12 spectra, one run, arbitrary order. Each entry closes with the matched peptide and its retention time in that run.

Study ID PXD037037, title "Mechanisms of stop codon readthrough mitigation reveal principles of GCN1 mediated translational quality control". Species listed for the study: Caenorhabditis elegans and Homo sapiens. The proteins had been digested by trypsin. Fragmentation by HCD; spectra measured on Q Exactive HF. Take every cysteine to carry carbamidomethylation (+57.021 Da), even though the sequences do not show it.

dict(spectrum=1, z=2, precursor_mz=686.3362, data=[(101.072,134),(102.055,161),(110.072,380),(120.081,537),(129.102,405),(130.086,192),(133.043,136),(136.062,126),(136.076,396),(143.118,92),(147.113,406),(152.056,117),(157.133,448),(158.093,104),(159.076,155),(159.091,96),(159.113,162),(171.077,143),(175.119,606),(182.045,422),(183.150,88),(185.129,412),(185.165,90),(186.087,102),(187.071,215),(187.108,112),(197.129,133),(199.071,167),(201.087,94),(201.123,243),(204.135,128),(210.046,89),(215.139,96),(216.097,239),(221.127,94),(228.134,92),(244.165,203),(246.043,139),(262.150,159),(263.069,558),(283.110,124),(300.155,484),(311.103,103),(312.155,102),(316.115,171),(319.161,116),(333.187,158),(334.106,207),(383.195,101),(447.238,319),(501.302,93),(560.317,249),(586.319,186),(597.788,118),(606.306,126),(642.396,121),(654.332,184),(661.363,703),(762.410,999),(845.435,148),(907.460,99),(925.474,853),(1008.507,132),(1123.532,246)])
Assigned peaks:
  175.119 y(1)+
  262.150 y(2)+
  333.187 y(3)+
  560.317 y(5)+
  661.363 y(6)+
  762.410 y(7)+
  925.474 y(8)+
  185.129 b(2)+
  300.155 b(3)+
  158.093 y(1)-NH3+
  907.460 y(8)-H2O+
  1008.507 y(9)-CH4SO+
  1123.532 y(10)-CH4SO+
  383.195 b(4)-CH4SO+
  157.133 a(2)+
  654.332 prec-CH4SO++
  159.076 internal-AS
  186.087 internal-NA
  187.071 internal-AD
  197.129 internal-TL-H2O
  215.139 internal-TL
  228.134 internal-LN
  263.069 internal-DM[+15.9949]
  283.110 internal-M[+15.9949]Y-CO
  311.103 internal-M[+15.9949]Y
  334.106 internal-ADM[+15.9949]
  136.076 immonium Y
Suggested sequence: LADM[+15.9949]YTTLNASR [0.99]
Elution time: 64.0 minutes

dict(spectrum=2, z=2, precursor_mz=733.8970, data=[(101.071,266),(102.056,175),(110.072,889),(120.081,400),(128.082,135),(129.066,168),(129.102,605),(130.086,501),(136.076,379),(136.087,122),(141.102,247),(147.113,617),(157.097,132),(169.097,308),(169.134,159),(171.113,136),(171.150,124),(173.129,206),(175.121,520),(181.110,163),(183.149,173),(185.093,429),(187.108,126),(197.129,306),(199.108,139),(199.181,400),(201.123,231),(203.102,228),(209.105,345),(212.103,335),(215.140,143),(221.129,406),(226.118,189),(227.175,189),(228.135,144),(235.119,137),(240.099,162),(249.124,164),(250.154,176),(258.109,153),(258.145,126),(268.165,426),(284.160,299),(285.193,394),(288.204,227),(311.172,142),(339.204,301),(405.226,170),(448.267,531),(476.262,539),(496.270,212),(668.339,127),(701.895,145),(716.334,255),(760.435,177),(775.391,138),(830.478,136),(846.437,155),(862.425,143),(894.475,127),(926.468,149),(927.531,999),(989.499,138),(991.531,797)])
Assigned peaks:
  147.113 y(1)+
  894.475 y(7)+
  991.531 y(8)+
  496.270 y(8)++
  169.097 b(2)+
  268.165 b(3)+
  339.204 b(4)+
  476.262 b(5)+
  129.102 y(1)-H2O+
  130.086 y(1)-NH3+
  830.478 y(7)-CH4SO+
  927.531 y(8)-CH4SO+
  250.154 b(3)-H2O+
  141.102 a(2)+
  448.267 a(5)+
  701.895 prec-CH4SO++
  405.226 internal-PVAH
  110.072 immonium H
  136.076 immonium Y
Suggested sequence: APVAHPPYINM[+15.9949]IK [0.99]
Elution time: 73.5 minutes

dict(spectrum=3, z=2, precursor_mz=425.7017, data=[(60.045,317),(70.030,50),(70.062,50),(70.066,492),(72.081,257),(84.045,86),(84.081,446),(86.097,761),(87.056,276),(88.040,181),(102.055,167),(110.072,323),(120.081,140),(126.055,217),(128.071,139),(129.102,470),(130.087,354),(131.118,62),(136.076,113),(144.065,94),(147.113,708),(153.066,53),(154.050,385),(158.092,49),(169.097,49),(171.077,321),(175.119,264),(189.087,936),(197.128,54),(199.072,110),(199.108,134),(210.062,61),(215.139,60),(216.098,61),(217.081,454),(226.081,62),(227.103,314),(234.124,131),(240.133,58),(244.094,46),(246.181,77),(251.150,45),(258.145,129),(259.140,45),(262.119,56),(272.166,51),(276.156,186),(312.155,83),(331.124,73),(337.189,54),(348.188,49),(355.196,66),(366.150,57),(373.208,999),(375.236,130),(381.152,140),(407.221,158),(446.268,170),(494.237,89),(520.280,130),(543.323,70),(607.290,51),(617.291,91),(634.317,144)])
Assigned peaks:
  147.113 y(1)+
  276.156 y(2)+
  373.208 y(3)+
  520.280 y(4)+
  634.317 y(5)+
  217.081 b(2)+
  331.124 b(3)+
  129.102 y(1)-H2O+
  130.087 y(1)-NH3+
  258.145 y(2)-H2O+
  355.196 y(3)-H2O+
  617.291 y(5)-NH3+
  199.072 b(2)-H2O+
  60.045 a(1)+
  189.087 a(2)+
  199.108 internal-PE-CO
  216.098 internal-EN-CO
  226.081 internal-EN-H2O
  227.103 internal-PE
  234.124 internal-NF-CO
  244.094 internal-EN
  262.119 internal-NF
  70.066 immonium P
  84.045 immonium E-H2O
  84.081 immonium K-NH3
  87.056 immonium N
  102.055 immonium E
  120.081 immonium F
Suggested sequence: SENFPEK [0.99]
Elution time: 23.7 minutes

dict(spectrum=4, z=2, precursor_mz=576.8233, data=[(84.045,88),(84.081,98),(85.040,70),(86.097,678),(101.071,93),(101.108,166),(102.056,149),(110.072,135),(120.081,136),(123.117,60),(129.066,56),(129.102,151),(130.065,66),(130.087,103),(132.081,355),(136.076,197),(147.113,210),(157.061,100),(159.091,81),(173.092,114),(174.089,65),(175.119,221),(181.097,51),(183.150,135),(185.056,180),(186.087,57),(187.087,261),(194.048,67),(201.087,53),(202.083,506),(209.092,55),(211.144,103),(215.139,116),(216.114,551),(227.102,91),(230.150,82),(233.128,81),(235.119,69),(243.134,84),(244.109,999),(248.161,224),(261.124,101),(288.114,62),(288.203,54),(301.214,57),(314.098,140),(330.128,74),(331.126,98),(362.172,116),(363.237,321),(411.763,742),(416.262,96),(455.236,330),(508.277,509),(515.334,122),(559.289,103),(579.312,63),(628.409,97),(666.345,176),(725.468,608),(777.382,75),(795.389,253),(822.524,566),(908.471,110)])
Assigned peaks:
  175.119 y(1)+
  288.203 y(2)+
  416.262 y(3)+
  515.334 y(4)+
  628.409 y(5)+
  725.468 y(6)+
  363.237 y(6)++
  822.524 y(7)+
  411.763 y(7)++
  202.083 b(2)+
  331.126 b(3)+
  185.056 b(2)-NH3+
  314.098 b(3)-NH3+
  174.089 a(2)+
  84.045 immonium E-H2O
  86.097 immonium L/I
  101.071 immonium Q
  102.056 immonium E
Suggested sequence: SNEPPLVQIR [0.99]
Probably mixed in: GWIESAPYTK/2 at m/z 576.29, with y(1)+ 147.113, b(2)+ 244.109, y(2)+ 248.161, y(4)+ 508.277, y(5)+ 579.312, y(6)+ 666.345, y(7)+ 795.389, y(8)+ 908.471
Elution time: 81.4 minutes

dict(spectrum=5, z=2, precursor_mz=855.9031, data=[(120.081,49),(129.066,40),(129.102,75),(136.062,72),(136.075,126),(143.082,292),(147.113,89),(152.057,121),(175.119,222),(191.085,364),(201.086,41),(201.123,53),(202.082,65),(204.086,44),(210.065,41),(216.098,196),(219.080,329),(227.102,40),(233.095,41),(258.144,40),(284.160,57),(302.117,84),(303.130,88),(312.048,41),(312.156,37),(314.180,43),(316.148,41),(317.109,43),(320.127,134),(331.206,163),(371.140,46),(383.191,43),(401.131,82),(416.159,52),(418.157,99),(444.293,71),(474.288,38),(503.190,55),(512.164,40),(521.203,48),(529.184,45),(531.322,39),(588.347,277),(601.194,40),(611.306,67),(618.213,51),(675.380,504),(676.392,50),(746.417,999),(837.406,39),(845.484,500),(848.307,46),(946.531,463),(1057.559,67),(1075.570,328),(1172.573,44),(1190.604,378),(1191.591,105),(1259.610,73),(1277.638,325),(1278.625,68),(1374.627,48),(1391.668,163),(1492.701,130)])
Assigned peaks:
  175.119 y(1)+
  331.206 y(3)+
  444.293 y(4)+
  531.322 y(5)+
  588.347 y(6)+
  675.380 y(7)+
  746.417 y(8)+
  845.484 y(9)+
  946.531 y(10)+
  1075.570 y(11)+
  1190.604 y(12)+
  1277.638 y(13)+
  1391.668 y(14)+
  219.080 b(2)+
  320.127 b(3)+
  521.203 b(5)+
  314.180 y(3)-NH3+
  1057.559 y(11)-H2O+
  1259.610 y(13)-H2O+
  302.117 b(3)-H2O+
  416.159 b(4)-H2O+
  503.190 b(5)-H2O+
  618.213 b(6)-H2O+
  848.307 b(8)-H2O+
  191.085 a(2)+
  201.123 internal-TV
  202.082 internal-NS
  216.098 internal-TN
  233.095 internal-MT
  258.144 internal-VAS
  303.130 internal-TNS
  317.109 internal-NSD
  418.157 internal-TNSD
Suggested sequence: SMTNSDETVASGSLGVR [0.99]
Elution time: 72.7 minutes

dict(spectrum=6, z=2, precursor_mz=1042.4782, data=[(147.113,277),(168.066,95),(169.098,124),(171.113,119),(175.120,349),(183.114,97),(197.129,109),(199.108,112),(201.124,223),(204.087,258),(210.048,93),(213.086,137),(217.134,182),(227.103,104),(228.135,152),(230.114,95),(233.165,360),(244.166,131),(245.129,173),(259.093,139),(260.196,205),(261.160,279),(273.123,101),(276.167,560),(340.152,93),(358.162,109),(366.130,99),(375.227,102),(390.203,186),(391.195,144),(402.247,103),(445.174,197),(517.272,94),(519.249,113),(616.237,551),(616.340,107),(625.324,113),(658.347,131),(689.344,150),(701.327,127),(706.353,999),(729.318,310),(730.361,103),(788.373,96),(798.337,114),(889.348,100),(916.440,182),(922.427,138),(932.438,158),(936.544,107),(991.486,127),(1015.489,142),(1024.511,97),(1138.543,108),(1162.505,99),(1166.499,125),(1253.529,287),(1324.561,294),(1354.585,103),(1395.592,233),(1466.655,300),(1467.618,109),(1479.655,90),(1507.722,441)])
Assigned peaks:
  175.120 y(1)+
  276.167 y(2)+
  391.195 y(3)+
  706.353 y(6)+
  922.427 y(8)+
  1166.499 y(10)+
  1253.529 y(11)+
  1324.561 y(12)+
  1395.592 y(13)+
  261.160 b(2)+
  390.203 b(3)+
  519.249 b(4)+
  233.165 a(2)+
  230.114 internal-AAS
  340.152 internal-EEV-H2O
  358.162 internal-EEV
Suggested sequence: FIEEVAAASEDTDPFADTR [0.99]
Elution time: 129.7 minutes

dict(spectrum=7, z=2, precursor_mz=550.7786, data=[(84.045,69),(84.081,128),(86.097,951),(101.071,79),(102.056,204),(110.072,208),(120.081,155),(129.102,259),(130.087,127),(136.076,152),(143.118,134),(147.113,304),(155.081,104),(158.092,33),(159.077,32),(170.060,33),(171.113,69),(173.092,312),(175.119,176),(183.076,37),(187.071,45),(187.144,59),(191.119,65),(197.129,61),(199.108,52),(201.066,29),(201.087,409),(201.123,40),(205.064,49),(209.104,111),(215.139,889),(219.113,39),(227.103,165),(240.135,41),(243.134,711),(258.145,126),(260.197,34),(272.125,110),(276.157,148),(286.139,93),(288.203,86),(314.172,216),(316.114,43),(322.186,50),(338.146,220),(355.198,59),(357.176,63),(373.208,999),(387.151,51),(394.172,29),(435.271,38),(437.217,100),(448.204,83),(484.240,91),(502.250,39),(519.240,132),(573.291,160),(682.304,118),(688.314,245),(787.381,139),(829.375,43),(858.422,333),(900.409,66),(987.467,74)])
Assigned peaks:
  147.113 y(1)+
  276.157 y(2)+
  373.208 y(3)+
  502.250 y(4)+
  573.291 y(5)+
  688.314 y(6)+
  787.381 y(7)+
  858.422 y(8)+
  987.467 y(9)+
  243.134 b(2)+
  314.172 b(3)+
  129.102 y(1)-H2O+
  130.087 y(1)-NH3+
  258.145 y(2)-H2O+
  355.198 y(3)-H2O+
  484.240 y(4)-H2O+
  215.139 a(2)+
  143.118 internal-AV-CO
  159.077 internal-DA-CO
  171.113 internal-AV
  173.092 internal-EA-CO
  183.076 internal-EA-H2O
  187.071 internal-DA
  199.108 internal-EP-CO
  201.087 internal-EA
  227.103 internal-EP
  286.139 internal-AVD
  316.114 internal-DAE
  357.176 internal-AVDA
  84.045 immonium E-H2O
  84.081 immonium K-NH3
  86.097 immonium L/I
  102.056 immonium E
Suggested sequence: LEAVDAEPEK [0.99]
Elution time: 42.1 minutes

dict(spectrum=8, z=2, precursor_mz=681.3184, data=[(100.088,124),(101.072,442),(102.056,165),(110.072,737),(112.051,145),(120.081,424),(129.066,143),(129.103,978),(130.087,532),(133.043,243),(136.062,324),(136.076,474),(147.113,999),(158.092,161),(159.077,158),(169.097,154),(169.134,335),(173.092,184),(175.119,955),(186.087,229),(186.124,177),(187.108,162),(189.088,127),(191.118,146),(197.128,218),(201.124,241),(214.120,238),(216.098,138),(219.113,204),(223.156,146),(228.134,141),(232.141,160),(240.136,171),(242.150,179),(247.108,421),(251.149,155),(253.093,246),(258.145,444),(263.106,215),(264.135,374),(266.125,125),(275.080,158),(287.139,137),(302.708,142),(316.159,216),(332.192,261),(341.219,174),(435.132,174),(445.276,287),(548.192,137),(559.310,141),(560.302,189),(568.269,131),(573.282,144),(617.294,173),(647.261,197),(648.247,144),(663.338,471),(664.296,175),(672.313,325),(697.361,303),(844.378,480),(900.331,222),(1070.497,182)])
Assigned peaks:
  147.113 y(1)+
  332.192 y(3)+
  445.276 y(4)+
  560.302 y(5)+
  697.361 y(6)+
  1070.497 y(9)+
  129.103 y(1)-H2O+
  130.087 y(1)-NH3+
  258.145 y(2)-NH3+
  435.132 b(3)-NH3+
  548.192 b(4)-H2O+
  647.261 b(5)-H2O+
  648.247 b(5)-NH3+
  900.331 b(7)-NH3+
  101.072 a(1)+
  264.135 a(2)+
  672.313 prec-H2O++
  110.072 immonium H
  133.043 immonium C(cam)
  136.076 immonium Y
Suggested sequence: QYCNVHDIGQK [0.99]
Elution time: 29.5 minutes

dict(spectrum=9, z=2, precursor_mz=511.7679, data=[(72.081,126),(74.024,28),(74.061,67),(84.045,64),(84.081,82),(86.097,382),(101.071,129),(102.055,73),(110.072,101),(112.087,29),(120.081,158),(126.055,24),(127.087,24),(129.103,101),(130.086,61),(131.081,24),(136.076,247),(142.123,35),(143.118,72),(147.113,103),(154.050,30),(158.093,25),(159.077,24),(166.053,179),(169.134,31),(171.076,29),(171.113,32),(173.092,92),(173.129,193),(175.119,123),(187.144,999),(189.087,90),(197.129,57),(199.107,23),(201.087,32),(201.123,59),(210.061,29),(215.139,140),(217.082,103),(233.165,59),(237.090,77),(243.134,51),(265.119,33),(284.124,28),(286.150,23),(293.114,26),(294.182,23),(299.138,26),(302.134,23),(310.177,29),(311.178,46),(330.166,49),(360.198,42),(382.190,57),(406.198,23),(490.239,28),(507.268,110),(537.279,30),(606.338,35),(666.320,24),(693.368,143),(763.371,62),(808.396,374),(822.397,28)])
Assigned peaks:
  175.119 y(1)+
  360.198 y(3)+
  507.268 y(4)+
  606.338 y(5)+
  693.368 y(6)+
  808.396 y(7)+
  215.139 b(2)+
  330.166 b(3)+
  158.093 y(1)-NH3+
  286.150 y(2)-NH3+
  490.239 y(4)-NH3+
  197.129 b(2)-H2O+
  74.061 a(1)+
  187.144 a(2)+
  284.124 internal-DSV-H2O
  302.134 internal-DSV
  72.081 immonium V
  84.045 immonium Q-NH3
  86.097 immonium L/I
  101.071 immonium Q
  112.087 immonium R-NH3
  120.081 immonium F
Suggested sequence: TIDSVFGQR [0.99]
Elution time: 71.7 minutes

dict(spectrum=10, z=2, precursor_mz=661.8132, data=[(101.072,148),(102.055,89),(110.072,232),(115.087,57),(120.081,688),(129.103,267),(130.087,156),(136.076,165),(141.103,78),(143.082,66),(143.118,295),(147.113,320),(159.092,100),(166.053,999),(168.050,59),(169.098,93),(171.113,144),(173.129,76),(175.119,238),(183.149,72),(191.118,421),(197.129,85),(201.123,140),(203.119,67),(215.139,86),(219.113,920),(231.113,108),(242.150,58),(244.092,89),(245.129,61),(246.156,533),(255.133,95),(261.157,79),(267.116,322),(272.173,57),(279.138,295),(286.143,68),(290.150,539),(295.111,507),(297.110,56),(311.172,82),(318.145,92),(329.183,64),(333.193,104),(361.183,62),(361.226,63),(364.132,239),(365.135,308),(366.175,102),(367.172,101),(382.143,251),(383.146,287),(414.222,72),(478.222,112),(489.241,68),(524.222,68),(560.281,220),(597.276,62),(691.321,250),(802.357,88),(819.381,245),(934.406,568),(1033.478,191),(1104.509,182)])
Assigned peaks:
  175.119 y(1)+
  246.156 y(2)+
  361.183 y(3)+
  489.241 y(4)+
  560.281 y(5)+
  691.321 y(6)+
  819.381 y(7)+
  934.406 y(8)+
  1033.478 y(9)+
  1104.509 y(10)+
  219.113 b(2)+
  290.150 b(3)+
  802.357 y(7)-NH3+
  191.118 a(2)+
  115.087 internal-AA-CO
  143.082 internal-AA
  143.118 internal-AV-CO
  171.113 internal-AV
  242.150 internal-AAV
  244.092 internal-DQ
  101.072 immonium Q
  120.081 immonium F
Suggested sequence: FAAVDQMAQDAR [0.99]
Elution time: 74.6 minutes

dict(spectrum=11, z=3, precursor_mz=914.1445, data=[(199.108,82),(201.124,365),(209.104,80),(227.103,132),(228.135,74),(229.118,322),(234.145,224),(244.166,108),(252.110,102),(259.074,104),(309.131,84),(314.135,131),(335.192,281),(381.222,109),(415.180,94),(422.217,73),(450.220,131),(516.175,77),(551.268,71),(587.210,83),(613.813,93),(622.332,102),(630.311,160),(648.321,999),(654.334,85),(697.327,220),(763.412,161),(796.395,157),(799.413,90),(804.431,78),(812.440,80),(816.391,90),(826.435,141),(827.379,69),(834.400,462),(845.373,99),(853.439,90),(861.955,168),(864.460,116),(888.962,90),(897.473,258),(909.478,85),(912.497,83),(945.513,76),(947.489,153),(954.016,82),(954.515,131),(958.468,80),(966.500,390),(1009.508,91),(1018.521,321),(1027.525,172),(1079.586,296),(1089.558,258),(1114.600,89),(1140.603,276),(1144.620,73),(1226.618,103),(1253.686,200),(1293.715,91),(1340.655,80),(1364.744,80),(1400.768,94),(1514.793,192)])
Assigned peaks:
  234.145 y(2)+
  335.192 y(3)+
  450.220 y(4)+
  551.268 y(5)+
  648.321 y(6)+
  834.400 y(7)+
  947.489 y(8)+
  1018.521 y(9)+
  1089.558 y(10)+
  1226.618 y(11)+
  613.813 y(11)++
  1340.655 y(12)+
  229.118 b(2)+
  763.412 b(7)+
  864.460 b(8)+
  1027.525 b(9)+
  1140.603 b(10)+
  1253.686 b(11)+
  1400.768 b(12)+
  1514.793 b(13)+
  826.435 b(14)++
  861.955 b(15)++
  897.473 b(16)++
  954.016 b(17)++
  630.311 y(6)-H2O+
  816.391 y(7)-H2O+
  1009.508 b(9)-H2O+
  853.439 b(15)-NH3++
  888.962 b(16)-NH3++
  201.124 a(2)+
  199.108 internal-PT
  209.104 internal-HA
  252.110 internal-NH
  309.131 internal-GNH
  314.135 internal-PTD
  415.180 internal-PTDT
  422.217 internal-IGNH
  954.515 b(17)++ isotope
Suggested sequence: DLIGNHLTYLLFNHAAIWPTDTSK [0.99]
Elution time: 142.7 minutes

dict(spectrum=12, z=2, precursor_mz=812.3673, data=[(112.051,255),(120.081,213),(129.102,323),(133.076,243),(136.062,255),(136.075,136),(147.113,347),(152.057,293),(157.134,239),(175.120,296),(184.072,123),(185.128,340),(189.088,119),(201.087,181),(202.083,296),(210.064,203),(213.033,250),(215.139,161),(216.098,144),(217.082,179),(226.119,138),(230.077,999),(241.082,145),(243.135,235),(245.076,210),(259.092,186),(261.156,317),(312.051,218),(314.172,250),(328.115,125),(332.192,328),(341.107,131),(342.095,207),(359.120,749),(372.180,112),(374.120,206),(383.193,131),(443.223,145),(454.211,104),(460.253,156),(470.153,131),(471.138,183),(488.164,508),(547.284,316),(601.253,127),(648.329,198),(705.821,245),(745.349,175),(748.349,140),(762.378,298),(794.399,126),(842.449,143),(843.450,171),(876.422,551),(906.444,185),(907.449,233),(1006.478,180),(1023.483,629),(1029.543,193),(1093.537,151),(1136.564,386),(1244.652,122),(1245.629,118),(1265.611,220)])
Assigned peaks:
  147.113 y(1)+
  261.156 y(2)+
  332.192 y(3)+
  460.253 y(4)+
  547.284 y(5)+
  648.329 y(6)+
  762.378 y(7)+
  876.422 y(8)+
  1023.483 y(9)+
  1136.564 y(10)+
  1265.611 y(11)+
  230.077 b(2)+
  359.120 b(3)+
  488.164 b(4)+
  601.253 b(5)+
  129.102 y(1)-H2O+
  443.223 y(4)-NH3+
  745.349 y(7)-NH3+
  341.107 b(3)-H2O+
  342.095 b(3)-NH3+
  470.153 b(4)-H2O+
  471.138 b(4)-NH3+
  202.083 a(2)+
  189.088 internal-TS
  215.139 internal-EL-CO
  216.098 internal-NT
  217.082 internal-DE-CO
  241.082 internal-EE-H2O
  243.135 internal-EL
  245.076 internal-DE
  259.092 internal-EE
  372.180 internal-EEL
  374.120 internal-DEE
  120.081 immonium F
Suggested sequence: NDEELFNNTSQANK [0.99]
Elution time: 54.4 minutes